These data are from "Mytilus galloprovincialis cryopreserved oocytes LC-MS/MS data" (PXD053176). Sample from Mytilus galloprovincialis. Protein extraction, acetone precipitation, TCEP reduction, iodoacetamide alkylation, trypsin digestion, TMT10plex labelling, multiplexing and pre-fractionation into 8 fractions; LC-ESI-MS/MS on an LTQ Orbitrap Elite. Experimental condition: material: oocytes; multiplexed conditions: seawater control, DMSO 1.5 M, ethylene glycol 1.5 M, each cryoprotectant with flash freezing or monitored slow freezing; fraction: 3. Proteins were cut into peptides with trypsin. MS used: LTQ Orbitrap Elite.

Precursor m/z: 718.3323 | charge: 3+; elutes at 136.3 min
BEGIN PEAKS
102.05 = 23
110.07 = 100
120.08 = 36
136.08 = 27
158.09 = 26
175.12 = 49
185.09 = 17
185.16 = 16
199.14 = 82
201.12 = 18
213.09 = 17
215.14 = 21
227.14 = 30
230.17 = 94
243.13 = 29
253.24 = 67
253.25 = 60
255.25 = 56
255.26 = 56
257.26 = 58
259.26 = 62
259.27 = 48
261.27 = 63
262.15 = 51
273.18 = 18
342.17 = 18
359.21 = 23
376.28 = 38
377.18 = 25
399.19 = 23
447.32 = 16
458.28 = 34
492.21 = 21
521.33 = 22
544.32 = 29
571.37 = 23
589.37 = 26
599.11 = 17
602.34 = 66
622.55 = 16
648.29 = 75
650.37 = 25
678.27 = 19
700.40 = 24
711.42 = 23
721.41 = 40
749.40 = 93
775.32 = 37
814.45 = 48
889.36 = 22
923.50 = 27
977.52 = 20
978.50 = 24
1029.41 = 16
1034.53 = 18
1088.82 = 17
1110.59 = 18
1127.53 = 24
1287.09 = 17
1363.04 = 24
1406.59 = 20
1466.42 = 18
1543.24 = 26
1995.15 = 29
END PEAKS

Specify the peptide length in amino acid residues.
A total of 18 residues.

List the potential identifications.
(+229.16)-DLSGFIDGTENPADDDSR [99%]

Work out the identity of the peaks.
102.05: immonium E, 120.08: immonium F, 158.09: y1-NH3, 175.12: y1, 230.17: whole tag, 262.15: y2, 377.18: y3, 458.28: b2, 492.21: y4, 602.34: b4, 678.27: y6, 721.41: a5, 749.40: b5, 775.32: y7, 889.36: y8, 977.52: b7, 1034.53: b8

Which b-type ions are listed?
b2, b4, b5, b7 and b8.